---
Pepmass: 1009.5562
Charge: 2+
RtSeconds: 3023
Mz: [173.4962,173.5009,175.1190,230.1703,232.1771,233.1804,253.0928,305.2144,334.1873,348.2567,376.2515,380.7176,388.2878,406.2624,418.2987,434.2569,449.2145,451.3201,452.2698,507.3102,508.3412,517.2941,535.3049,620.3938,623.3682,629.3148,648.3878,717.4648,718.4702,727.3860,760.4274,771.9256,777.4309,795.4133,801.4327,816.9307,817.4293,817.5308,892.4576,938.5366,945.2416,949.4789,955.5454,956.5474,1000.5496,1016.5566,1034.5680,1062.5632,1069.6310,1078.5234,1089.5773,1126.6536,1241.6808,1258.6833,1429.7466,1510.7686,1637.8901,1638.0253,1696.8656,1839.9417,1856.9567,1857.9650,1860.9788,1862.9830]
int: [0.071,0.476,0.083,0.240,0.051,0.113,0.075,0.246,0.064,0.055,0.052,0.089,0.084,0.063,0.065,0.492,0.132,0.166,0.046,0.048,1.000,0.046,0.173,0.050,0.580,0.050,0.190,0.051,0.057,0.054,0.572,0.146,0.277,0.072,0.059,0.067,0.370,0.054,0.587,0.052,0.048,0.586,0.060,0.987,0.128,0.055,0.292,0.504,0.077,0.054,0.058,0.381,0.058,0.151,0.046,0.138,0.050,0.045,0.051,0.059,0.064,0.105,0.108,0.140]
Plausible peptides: {"[+304.2071]-ETLEDGLPVHDGK[+304.2071]": "99%"}
Modified residues: a TMTpro tag on the N-terminus and a TMTpro tag on K13
Molecular formula: C76[13C]14H146N18[15N]4O29
Calculated mass: 2017.0977 Da
Error: +0.1 ppm
Explained intensity: 71%
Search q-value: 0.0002
Organism: Rattus norvegicus
Observed mass: 2017.098 Da
Residues whose order the peaks leave open: P8-V9
Assignments:
mz,ion
253.0928,int HD
305.2144,cleaved tag
334.1873,int PVH
406.2624,a1
434.2569,b1
449.2145,int PVHD
451.3201,y1
507.3102,a2
508.3412,y2
517.2941,b2-H2O
535.3049,b2
620.3938,a3
623.3682,y3
648.3878,b3
760.4274,y4
777.4309,b4
892.4576,b5
938.5366,y6-H2O
949.4789,b6
956.5474,y6
1000.5496,precursor-H2O(2+)
1034.5680,a7
1062.5632,b7
1069.6310,y7
1126.6536,y8
1241.6808,y9
1258.6833,b9
1510.7686,b11

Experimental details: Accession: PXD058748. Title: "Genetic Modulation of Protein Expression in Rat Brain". The sample under study is from Rattus norvegicus. Experimental condition: material: whole brain. The peptides come from proteins digested with trypsin. Mass spectrometer Orbitrap Fusion, fragmentation HCD.